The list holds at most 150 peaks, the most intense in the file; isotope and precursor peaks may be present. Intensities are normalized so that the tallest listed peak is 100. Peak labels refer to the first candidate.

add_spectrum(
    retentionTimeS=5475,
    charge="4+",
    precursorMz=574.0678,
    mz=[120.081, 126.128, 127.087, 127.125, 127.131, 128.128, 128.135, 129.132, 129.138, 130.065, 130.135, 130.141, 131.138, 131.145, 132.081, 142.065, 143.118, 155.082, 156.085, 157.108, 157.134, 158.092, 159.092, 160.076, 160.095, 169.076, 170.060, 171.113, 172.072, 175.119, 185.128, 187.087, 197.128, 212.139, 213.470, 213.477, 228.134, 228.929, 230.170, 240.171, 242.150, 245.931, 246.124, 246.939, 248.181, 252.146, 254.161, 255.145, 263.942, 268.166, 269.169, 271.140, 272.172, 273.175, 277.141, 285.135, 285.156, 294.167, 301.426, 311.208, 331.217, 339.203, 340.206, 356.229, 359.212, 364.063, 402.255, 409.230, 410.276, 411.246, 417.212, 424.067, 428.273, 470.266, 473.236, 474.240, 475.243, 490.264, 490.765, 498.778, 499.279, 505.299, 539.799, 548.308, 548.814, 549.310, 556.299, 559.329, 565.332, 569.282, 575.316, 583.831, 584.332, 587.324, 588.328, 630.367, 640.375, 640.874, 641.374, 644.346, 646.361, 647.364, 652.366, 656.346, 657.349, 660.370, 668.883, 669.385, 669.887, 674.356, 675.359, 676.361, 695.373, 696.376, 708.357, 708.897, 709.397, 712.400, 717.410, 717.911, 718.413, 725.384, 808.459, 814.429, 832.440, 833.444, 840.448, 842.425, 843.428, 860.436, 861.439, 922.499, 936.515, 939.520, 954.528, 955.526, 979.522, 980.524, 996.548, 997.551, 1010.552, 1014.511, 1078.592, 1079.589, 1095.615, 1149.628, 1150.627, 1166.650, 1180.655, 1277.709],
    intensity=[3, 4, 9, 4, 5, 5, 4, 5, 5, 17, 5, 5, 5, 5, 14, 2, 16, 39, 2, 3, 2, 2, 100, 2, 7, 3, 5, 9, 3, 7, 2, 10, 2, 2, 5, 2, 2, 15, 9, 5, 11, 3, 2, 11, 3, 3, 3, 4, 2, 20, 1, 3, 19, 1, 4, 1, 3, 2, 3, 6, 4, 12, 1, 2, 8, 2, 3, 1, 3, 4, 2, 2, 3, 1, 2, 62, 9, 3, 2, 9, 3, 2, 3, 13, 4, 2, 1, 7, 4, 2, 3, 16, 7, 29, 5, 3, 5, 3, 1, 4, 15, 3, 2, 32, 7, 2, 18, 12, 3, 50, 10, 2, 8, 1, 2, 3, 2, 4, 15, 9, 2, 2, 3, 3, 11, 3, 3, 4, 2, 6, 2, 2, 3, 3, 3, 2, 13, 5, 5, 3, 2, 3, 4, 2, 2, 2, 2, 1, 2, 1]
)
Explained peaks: 175.119 [y1], 272.172 [y2], 428.273 [y3], 565.332 [y4], 712.400 [y5], 939.520 [y7], 470.266 [y7^2], 996.548 [y8], 498.778 [y8^2], 1095.615 [y9], 548.308 [y9^2], 1166.650 [y10], 583.831 [y10^2], 640.375 [y11^2], 668.883 [y12^2], 717.410 [y13^2], 359.212 [b1], 474.240 [b2], 587.324 [b3], 674.356 [b4], 860.436 [b5], 1014.511 [b7], 157.108 [y1-H2O], 158.092 [y1-NH3], 254.161 [y2-H2O], 255.145 [y2-NH3], 411.246 [y3-NH3], 695.373 [y5-NH3], 808.459 [y6-NH3], 922.499 [y7-NH3], 979.522 [y8-NH3], 490.264 [y8-NH3^2], 1078.592 [y9-NH3], 539.799 [y9-NH3^2], 1149.628 [y10-NH3], 660.370 [y12-NH3^2], 708.897 [y13-NH3^2], 656.346 [b4-H2O], 842.425 [b5-H2O], 331.217 [a1], 559.329 [a3], 646.361 [a4], 832.440 [a5], 127.087 [int(PG-CO)], 143.118 [int(GL-CO)], 155.082 [int(PG)], 157.134 [int(LA-CO)], 171.113 [int(GL)], 172.072 [int(GN)], 185.128 [int(LA)], 228.134 [int(NL)], 242.150 [int(GLA)], 268.166 [int(PGL)], 271.140 [int(VGN)], 285.135 [int(FH)], 285.156 [int(GNL)], 294.167 [int(HR)], 339.203 [int(PGLA)], 120.081 [immonium F], 159.092 [immonium W], 230.170 [tag ion], 126.128 [reporter ion], 127.125 [reporter ion], 127.131 [reporter ion], 128.128 [reporter ion], 128.135 [reporter ion], 129.132 [reporter ion], 129.138 [reporter ion], 130.135 [reporter ion], 130.141 [reporter ion], 131.138 [reporter ion], 131.145 [reporter ion], 156.085 [int(PG) isotope], 160.095 [immonium W isotope], 269.169 [int(PGL) isotope], 273.175 [y2 isotope], 340.206 [int(PGLA) isotope], 475.243 [b2 isotope], 490.765 [y8-NH3^2 isotope], 499.279 [y8^2 isotope], 548.814 [y9^2 isotope], 584.332 [y10^2 isotope], 588.328 [b3 isotope], 640.874 [y11^2 isotope], 641.374 [y11^2 2nd isotope], 647.364 [a4 isotope], 657.349 [b4-H2O isotope], 669.385 [y12^2 isotope], 669.887 [y12^2 2nd isotope], 675.359 [b4 isotope], 676.361 [b4 2nd isotope], 696.376 [y5-NH3 isotope], 709.397 [y13-NH3^2 isotope], 717.911 [y13^2 isotope], 718.413 [y13^2 2nd isotope], 833.444 [a5 isotope], 843.428 [b5-H2O isotope], 861.439 [b5 isotope], 980.524 [y8-NH3 isotope], 997.551 [y8 isotope], 1079.589 [y9-NH3 isotope], 1150.627 [y10-NH3 isotope]
Possible peptides:
  (tmt)-EDLSWPGLAVGNLFHRPR, probability 0.99
Modifications: a TMT 6/10/11-plex tag on the N-terminus
Theoretical neutral mass: 2292.2330 Da
Precursor error: +3.9 ppm
Intensity explained: 82%
Cleavages seen: 16 of 17
Precursor neutral mass: 2292.242 Da

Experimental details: Sampled organism(s): Mus musculus. Conditions of this sample: run type: fraction series; material: hippocampus; time: 12 months of age; extract: RIPA-insoluble fraction (8 M urea, 2% SDS); tmt mix: wild type and N40K transgenic; fraction: 25. Peptides were produced with trypsin as the protease. Instrument = Q Exactive HF; fragmentation = HCD.